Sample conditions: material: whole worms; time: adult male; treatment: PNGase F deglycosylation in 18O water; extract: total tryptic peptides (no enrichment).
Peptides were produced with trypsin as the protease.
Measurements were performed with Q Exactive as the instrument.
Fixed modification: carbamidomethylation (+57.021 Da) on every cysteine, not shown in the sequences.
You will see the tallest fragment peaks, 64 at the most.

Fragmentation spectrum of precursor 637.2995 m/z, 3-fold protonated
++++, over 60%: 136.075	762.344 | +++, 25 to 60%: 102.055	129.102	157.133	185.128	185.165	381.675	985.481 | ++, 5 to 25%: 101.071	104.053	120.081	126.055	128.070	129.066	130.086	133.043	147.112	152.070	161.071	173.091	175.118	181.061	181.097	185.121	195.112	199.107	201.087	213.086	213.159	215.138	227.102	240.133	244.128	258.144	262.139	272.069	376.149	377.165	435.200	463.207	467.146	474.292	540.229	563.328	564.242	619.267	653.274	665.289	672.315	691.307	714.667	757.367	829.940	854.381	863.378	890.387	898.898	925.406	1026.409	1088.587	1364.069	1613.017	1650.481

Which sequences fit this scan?
IAEEKGEVEYPTECQK [confident, 99%]

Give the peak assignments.
101.071 is imm(Q), 102.055 is imm(E), 129.102 is y1-H2O, 130.086 is y1-NH3, 133.043 is imm(C(cam)), 136.075 is imm(Y), 147.112 is y1, 157.133 is a2, 173.091 is int AE-CO, 181.097 is int PT-H2O, 185.128 is b2, 199.107 is int PT, 201.087 is int AE, 258.144 is y2-NH3, 381.675 is y6(2+), 435.200 is y3, 463.207 is y7(2+), 564.242 is y4, 665.289 is y5, 757.367 is b7, 762.344 is y6, 854.381 is y14-H2O(2+), 863.378 is y14(2+), 890.387 is y15-NH3(2+), 898.898 is y15(2+), 925.406 is y7, 985.481 is b9

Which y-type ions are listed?
y1, y3, y4, y5, y6, y7, y14 and y15.

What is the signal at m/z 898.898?
m/z 898.898 corresponds to y15(2+), i.e. the last 15 residues (AEEKGEVEYPTECQK), charge 2+.

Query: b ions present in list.
b2, b7 and b9.

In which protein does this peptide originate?
UV excision repair protein RAD23 (bma-rad-23, A0A0K0JSB7), residues 30 to 45.